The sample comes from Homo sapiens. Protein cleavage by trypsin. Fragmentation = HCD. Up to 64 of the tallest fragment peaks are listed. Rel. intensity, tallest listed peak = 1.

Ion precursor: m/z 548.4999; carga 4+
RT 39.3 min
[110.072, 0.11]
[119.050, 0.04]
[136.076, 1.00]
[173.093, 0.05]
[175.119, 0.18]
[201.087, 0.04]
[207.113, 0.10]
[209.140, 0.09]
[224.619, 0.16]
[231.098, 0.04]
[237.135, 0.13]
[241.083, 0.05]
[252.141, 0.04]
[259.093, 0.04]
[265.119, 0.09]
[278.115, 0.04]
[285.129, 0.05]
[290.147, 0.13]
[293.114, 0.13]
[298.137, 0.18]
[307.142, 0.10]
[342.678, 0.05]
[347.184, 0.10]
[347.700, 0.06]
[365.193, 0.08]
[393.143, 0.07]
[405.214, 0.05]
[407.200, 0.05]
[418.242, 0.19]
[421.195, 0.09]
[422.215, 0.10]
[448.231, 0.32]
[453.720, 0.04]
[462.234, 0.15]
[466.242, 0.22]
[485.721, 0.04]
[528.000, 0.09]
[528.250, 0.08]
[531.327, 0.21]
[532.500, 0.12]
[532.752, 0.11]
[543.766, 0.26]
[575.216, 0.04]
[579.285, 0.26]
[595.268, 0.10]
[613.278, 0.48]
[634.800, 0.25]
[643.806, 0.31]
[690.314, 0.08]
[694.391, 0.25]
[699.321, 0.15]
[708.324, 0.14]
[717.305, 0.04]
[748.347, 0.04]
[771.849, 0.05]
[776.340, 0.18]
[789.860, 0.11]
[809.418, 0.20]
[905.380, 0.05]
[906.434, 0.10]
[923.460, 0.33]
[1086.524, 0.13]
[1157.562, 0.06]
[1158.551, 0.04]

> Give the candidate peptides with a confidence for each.
HVQTM[+15.9949]YEEAYNDYLKDR
Match confidence: 0.99

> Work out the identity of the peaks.
mz,ion
136.076,Y immonium
613.278,b_5+
923.460,y_7+
448.231,b_4-H2O+
643.806,y_10++
579.285,y_9++
543.766,y_8++
694.391,y_5+
634.800,y_10-H2O++
466.242,b_4+
531.327,y_4+
809.418,y_6+
418.242,y_3+
175.119,y_1+
298.137,b_5-H2O++
776.340,b_6+
224.619,b_4-H2O++
462.234,y_7++
699.321,y_11-H2O++
708.324,y_11++
1086.524,y_8+
237.135,b_2+
293.114,int(YE)
290.147,y_2+
532.500,precursor-CH4SO++++
532.752,precursor-CH4SO++++ isotope
110.072,H immonium
789.860,y_12++
595.268,b_5-H2O+
347.184,b_3-H2O+
906.434,y_7-NH3+
307.142,b_5++
265.119,int(YE-CO)
209.140,a_2+
365.193,b_3+
393.143,int(YND)
347.700,y_5++
1157.562,y_9+
173.093,int(EA-CO)
405.214,y_6++
241.083,int(EE-H2O)
905.380,b_7+
201.087,int(EA)
259.093,int(EE)
278.115,int(YN)
748.347,a_6+
453.720,y_7-NH3++
231.098,int(EE-CO)

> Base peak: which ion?
At m/z 136.076: Y immonium, corresponding to the immonium ion of tyrosine.

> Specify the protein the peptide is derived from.
Tetraspanin-2 (TSPAN2, O60636), residues 119 to 135.

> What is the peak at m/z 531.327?
m/z 531.327: y_4+, the last 4 residues (LKDR), charge 1+.